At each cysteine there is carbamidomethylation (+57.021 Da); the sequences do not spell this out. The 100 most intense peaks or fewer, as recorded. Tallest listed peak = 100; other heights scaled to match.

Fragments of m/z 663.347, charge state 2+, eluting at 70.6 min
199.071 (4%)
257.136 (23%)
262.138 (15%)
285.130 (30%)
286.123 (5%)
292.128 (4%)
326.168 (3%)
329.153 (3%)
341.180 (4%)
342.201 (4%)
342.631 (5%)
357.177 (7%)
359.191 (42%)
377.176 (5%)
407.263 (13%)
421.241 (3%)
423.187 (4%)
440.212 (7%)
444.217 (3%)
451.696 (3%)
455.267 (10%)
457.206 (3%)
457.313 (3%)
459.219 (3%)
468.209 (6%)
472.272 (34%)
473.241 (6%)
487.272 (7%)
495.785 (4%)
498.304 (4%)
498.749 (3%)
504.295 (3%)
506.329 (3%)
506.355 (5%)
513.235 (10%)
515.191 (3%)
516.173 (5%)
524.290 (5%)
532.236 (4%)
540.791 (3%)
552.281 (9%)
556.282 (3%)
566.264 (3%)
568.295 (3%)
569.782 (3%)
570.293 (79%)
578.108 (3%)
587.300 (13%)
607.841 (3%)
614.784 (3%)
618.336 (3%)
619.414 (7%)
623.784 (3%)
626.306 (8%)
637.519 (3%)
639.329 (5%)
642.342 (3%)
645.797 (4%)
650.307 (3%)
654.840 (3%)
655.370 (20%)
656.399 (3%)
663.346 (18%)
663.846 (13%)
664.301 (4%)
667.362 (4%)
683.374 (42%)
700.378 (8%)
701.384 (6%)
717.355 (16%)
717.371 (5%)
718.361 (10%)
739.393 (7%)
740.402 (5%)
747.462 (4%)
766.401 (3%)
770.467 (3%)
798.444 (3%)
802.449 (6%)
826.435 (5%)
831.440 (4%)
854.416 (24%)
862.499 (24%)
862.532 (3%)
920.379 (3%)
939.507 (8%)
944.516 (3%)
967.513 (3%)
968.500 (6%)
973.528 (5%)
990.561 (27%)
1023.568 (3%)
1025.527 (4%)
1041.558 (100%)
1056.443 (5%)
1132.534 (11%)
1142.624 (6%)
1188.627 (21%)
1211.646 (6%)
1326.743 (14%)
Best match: HFPMLLDIPDK (confident, 99%)
Matched intensity: 58% | Backbone bonds with an ion: 9 of 10 | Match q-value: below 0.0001 | Protein match: Hexosyltransferase (LOC116055449, A0A8C9X021) | Position in protein: 91-101
Peak assignments:
* 257.14 = a2
* 262.14 = y2
* 285.13 = b2
* 326.17 = internal DIP
* 341.18 = y3-H2O
* 342.20 = internal LLD
* 359.19 = y3
* 455.27 = internal PMLL
* 472.27 = y4
* 473.24 = internal MLLD
* 513.24 = b4
* 570.29 = internal PMLLD
* 587.30 = y5
* 626.31 = b5
* 654.84 = p-NH3++
* 663.35 = p++
* 663.85 = p++ 13C
* 683.37 = internal PMLLDI
* 700.38 = y6
* 701.38 = y6 13C
* 739.39 = b6
* 740.40 = b6 13C
* 854.42 = b7
* 939.51 = a8
* 944.52 = y8
* 967.51 = b8
* 1023.57 = y9-H2O
* 1041.56 = y9
* 1188.63 = y10

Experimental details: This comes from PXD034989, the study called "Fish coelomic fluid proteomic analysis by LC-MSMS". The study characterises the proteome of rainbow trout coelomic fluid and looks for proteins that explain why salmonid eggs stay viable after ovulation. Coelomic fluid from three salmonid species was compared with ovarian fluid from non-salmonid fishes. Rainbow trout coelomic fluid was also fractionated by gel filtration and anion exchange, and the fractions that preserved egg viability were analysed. Digestion enzyme: trypsin. The data come from timsTOF Pro.